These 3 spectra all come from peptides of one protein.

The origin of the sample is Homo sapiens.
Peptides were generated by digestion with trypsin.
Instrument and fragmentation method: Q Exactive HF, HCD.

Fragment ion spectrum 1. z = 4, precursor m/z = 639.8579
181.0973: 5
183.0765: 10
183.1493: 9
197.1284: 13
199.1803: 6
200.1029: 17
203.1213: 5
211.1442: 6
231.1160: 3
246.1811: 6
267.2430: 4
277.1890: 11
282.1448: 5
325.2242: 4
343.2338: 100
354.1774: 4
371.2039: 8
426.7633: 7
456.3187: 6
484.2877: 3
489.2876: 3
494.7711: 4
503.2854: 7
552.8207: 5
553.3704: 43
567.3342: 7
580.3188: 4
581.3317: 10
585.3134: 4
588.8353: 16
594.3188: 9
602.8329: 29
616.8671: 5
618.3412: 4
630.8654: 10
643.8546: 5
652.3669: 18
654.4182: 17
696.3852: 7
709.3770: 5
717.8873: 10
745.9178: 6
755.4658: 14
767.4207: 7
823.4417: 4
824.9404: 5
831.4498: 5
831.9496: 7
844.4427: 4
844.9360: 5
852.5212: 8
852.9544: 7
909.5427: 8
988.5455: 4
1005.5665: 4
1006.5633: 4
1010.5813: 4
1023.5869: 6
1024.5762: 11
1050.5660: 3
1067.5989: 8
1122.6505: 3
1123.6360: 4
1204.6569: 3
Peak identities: 246.1811 is y2 +VK; 343.2338 is y3 +P; 456.3187 is y4 +I; 553.3704 is y5 +P; 277.1890 is y5^2+; 654.4182 is y6 +T; 755.4658 is y7 +T; 852.5212 is y8 +P; 426.7633 is y8^2+; 909.5427 is y9 +G; 1023.5869 is y10 +N; 1122.6505 is y11 +V; 200.1029 is b2 +AQ; 371.2039 is b3 +K[Carbamyl]; 484.2877 is b4 +L; 1010.5813 is b8; 1067.5989 is b9 +G; 1204.6569 is b10 +H; 602.8329 is b10^2+; 652.3669 is b11^2+ +V; 717.8873 is b12^2+ +M; 767.4207 is b13^2+ +V; 852.9544 is b15^2+ +NG; 325.2242 is y3-H2O; 1005.5665 is y10-H2O; 1006.5633 is y10-NH3; 503.2854 is y10-H2O^2+; 552.8207 is y11-H2O^2+; 618.3412 is y12-H2O^2+; 183.0765 is b2-NH3; 354.1774 is b3-NH3; 1050.5660 is b9-NH3; 594.3188 is b10-NH3^2+; 643.8546 is b11-NH3^2+; 709.3770 is b12-NH3^2+; 844.4427 is b15-NH3^2+; 183.1493 is internal-PI-CO; 197.1284 is internal-PV; 203.1213 is internal-VM-CO; 211.1442 is internal-PI; 231.1160 is internal-VM
Candidate: AQK[Carbamyl]LLHYLGHVMVNGPTTPIPVK
Estimated probability: 90%
Alternatives: none in contention

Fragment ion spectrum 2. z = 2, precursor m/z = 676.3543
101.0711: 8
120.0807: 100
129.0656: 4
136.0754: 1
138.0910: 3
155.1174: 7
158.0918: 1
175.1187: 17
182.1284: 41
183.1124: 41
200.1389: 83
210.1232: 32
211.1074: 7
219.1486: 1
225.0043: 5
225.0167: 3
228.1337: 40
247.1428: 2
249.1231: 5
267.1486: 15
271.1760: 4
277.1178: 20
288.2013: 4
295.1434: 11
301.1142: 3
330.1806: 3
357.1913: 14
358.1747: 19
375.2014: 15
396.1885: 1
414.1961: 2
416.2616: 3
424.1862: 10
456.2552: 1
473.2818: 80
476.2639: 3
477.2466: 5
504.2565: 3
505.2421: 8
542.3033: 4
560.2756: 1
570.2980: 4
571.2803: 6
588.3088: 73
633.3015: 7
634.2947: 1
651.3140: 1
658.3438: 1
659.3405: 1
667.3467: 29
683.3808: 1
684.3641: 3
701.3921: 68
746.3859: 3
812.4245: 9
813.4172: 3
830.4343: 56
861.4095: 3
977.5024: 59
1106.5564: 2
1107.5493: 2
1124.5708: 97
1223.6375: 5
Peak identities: 175.1187 is y1 +R; 288.2013 is y2 +L; 416.2616 is y3 +Q; 473.2818 is y4 +G; 588.3088 is y5 +N[Deamidated]; 701.3921 is y6 +L; 830.4343 is y7 +E; 977.5024 is y8 +F; 1124.5708 is y9 +F; 1223.6375 is y10 +V; 228.1337 is b2 +QV; 375.2014 is b3 +F; 651.3140 is b5 +FE; 158.0918 is y1-NH3; 271.1760 is y2-NH3; 456.2552 is y4-NH3; 571.2803 is y5-NH3; 684.3641 is y6-NH3; 812.4245 is y7-H2O; 1106.5564 is y9-H2O; 1107.5493 is y9-NH3; 210.1232 is b2-H2O; 211.1074 is b2-NH3; 357.1913 is b3-H2O; 358.1747 is b3-NH3; 504.2565 is b4-H2O; 505.2421 is b4-NH3; 633.3015 is b5-H2O; 746.3859 is b6-H2O; 861.4095 is b7-H2O; 101.0711 is a1; 200.1389 is a2; 667.3467 is precursor-H2O^2+; 219.1486 is internal-VF-CO; 247.1428 is internal-VF; 249.1231 is internal-FE-CO; 267.1486 is internal-FF-CO; 277.1178 is internal-FE; 295.1434 is internal-FF; 301.1142 is internal-N[Deamidated]GQ; 414.1961 is internal-LN[Deamidated]GQ; 424.1862 is internal-FFE; 120.0807 is immonium F
Candidate: QVFFELN[Deamidated]GQLR
Estimated probability: 99%
Alternatives: none in contention

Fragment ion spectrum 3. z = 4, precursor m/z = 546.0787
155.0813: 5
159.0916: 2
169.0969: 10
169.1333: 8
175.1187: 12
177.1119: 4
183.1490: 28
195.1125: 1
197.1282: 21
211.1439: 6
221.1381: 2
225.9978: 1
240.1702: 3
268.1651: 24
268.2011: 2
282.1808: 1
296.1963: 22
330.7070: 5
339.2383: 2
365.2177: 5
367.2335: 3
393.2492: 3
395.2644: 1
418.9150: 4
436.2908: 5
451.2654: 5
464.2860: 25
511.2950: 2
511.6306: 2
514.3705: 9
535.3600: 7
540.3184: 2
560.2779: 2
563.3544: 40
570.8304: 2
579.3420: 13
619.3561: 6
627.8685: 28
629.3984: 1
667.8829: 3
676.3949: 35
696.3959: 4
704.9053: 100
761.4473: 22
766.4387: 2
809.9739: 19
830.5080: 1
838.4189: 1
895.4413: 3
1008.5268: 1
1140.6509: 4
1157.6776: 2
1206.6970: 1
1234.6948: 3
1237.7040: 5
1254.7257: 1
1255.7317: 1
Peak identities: 175.1187 is y1 +R; 514.3705 is y4 +ILL; 629.3984 is y5 +D; 1157.6776 is y10; 579.3420 is y10^2+; 1254.7257 is y11 +P; 627.8685 is y11^2+; 418.9150 is y11^3+; 676.3949 is y12^2+ +P; 451.2654 is y12^3+; 704.9053 is y13^2+ +G; 761.4473 is y14^2+ +I; 809.9739 is y15^2+ +P; 540.3184 is y15^3+; 197.1282 is b2 +PV; 296.1963 is b3 +V; 393.2492 is b4 +P; 464.2860 is b5 +A; 563.3544 is b6 +V; 830.5080 is b9 +PIG; 1140.6509 is y10-NH3; 570.8304 is y10-NH3^2+; 1237.7040 is y11-NH3; 619.3561 is y11-NH3^2+; 667.8829 is y12-NH3^2+; 696.3959 is y13-NH3^2+; 169.1333 is a2; 268.2011 is a3; 436.2908 is a5; 535.3600 is a6; 155.0813 is internal-GP; 169.0969 is internal-PA; 183.1490 is internal-PI-CO; 195.1125 is internal-PP; 211.1439 is internal-PI; 268.1651 is internal-VPA; 365.2177 is internal-PAVP; 367.2335 is internal-VVPA; 1255.7317 is y11 isotope
Candidate: PVVPAVPIGPPPAGFRDILLR
Estimated probability: 99%
Alternatives: none in contention

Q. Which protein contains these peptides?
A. Pyruvate carboxylase, mitochondrial (PC, P11498).

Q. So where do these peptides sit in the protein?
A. AQKLLHYLGHVMVNGPTTPIPVK (497-519), PVVPAVPIGPPPAGFRDILLR (527-547), QVFFELNGQLR (1075-1085).

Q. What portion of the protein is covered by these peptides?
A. Sequence coverage: 55/1178 residues, 5%.